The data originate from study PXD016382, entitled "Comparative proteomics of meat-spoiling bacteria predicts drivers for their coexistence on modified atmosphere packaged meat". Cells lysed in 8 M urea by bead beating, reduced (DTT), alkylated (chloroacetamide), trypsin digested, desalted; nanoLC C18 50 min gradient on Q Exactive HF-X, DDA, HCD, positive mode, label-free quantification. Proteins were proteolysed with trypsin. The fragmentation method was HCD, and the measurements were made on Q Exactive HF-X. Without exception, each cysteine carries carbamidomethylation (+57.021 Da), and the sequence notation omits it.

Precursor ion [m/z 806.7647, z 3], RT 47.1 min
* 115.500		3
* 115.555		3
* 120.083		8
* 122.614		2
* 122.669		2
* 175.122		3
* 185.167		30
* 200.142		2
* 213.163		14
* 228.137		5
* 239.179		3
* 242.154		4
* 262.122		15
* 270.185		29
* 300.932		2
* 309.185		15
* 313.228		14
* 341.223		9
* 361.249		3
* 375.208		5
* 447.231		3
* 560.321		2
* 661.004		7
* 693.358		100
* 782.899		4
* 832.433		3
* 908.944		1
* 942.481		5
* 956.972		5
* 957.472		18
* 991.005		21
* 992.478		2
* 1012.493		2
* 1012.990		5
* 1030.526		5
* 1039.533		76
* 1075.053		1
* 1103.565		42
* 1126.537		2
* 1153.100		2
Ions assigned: {"y1+": 175.12, "a2+": 185.17, "b2+": 213.16, "VGA internal": 228.14, "QL internal": 242.15, "b3+": 270.19, "a4+": 313.23, "b4+": 341.22, "y14++": 782.90, "y15++": 832.43, "y17++": 942.48, "y18++": 991.01, "y19-H2O++": 1030.53, "y19++": 1039.53, "y20++": 1075.05, "y21++": 1103.57, "y22++": 1153.10}
Sequence: LVGAPPGYVGYEEGGQLTEAVRR, probability 90%
Elemental formula: C107H168N30O34; Theoretical neutral mass: 2417.2339 Da; Bonds covered: 9 of 22